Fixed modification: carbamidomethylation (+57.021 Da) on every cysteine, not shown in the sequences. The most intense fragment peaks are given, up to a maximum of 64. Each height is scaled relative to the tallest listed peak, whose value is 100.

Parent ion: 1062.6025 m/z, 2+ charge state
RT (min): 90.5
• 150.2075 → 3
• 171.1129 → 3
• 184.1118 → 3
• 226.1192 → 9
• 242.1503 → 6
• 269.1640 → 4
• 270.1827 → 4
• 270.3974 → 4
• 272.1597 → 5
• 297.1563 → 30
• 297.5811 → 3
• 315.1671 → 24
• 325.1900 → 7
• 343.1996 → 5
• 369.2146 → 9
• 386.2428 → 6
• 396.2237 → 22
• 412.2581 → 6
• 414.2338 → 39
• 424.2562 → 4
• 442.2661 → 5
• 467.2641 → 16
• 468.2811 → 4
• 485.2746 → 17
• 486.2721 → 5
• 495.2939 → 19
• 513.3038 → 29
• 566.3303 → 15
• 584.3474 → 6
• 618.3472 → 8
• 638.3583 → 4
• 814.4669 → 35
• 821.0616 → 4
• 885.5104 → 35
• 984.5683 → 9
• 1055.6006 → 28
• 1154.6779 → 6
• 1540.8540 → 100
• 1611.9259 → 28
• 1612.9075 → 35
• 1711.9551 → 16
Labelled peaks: 171.11 = internal AV | 226.12 = b3-H2O | 242.15 = internal AVA | 270.18 = internal AVV | 272.16 = internal TAV | 297.16 = b4-H2O | 315.17 = b4 | 343.20 = internal ATAV | 369.21 = internal VAPT | 386.24 = a5 | 396.22 = b5-H2O | 414.23 = b5 | 442.27 = y4-H2O | 495.29 = b6-H2O | 513.30 = b6 | 566.33 = b7-H2O | 584.35 = b7 | 618.35 = y6 | 814.47 = y8 | 885.51 = y9 | 984.57 = y10 | 1055.60 = y11 | 1154.68 = y12 | 1540.85 = y16 | 1611.93 = y17
Match: AATAVVAPTSTVAVAPVASALEK
ID confidence: probable, 90%
Modified residues: none
Monoisotopic mass: 2123.1838 Da
Mass error: +3.1 ppm
Share of listed intensity explained: 78%
Cleavages seen: 10 of 22
Protein: Myc-associated zinc finger protein (MAZ, P56270)
Location: 160-182
Observed mass: 2123.190 Da
Order not fixed by the main ion series: A1-A4, P8-T11, P16-V17, A18-K23

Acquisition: The sample was sourced from Homo sapiens. The sample: treatment: SP1 motif DNA; method: label-free; reduction/alkylation: DTT and iodoacetamide. Fragmentation type: HCD.